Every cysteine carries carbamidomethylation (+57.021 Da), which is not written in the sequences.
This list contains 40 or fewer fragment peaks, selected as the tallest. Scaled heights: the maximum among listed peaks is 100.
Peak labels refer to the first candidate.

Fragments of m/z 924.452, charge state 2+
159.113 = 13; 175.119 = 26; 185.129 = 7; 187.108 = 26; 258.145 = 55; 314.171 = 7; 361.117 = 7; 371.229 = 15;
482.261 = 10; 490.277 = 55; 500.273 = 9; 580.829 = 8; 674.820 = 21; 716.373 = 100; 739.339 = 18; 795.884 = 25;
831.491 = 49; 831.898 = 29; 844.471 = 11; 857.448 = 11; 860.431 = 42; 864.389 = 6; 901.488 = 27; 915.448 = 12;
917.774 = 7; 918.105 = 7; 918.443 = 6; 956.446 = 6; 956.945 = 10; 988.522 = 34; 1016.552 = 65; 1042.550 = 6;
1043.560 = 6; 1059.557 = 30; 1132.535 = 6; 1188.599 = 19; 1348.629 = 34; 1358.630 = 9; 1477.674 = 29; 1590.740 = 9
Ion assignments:
175.119: y1+
490.277: y4+
716.373: y6+
844.471: y7+
901.488: y8+
988.522: y9+
1059.557: y10+
1188.599: y11+
1348.629: y12+
674.820: y12++
1477.674: y13+
739.339: y13++
795.884: y14++
187.108: b2+
258.145: b3+
371.229: b4+
500.273: b5+
1132.535: b11+
1358.630: b13+
482.261: b5-H2O+
159.113: a2+
915.448: prec-H2O++
185.129: internal-AL
314.171: internal-ALE
361.117: internal-CEA
Best match: SVALECEASGKPEPAFR
Confidence in the match: 99%
Also possible: n/a
PTMs: only the fixed ones | Formula: C79H126N22O27S | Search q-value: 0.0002 | Observed mass: 1846.889 Da

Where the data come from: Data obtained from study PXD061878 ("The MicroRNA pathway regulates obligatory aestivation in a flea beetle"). Derived from Psylliodes chrysocephalus. Cleaved with trypsin. Recorded with HCD fragmentation (instrument: Q Exactive).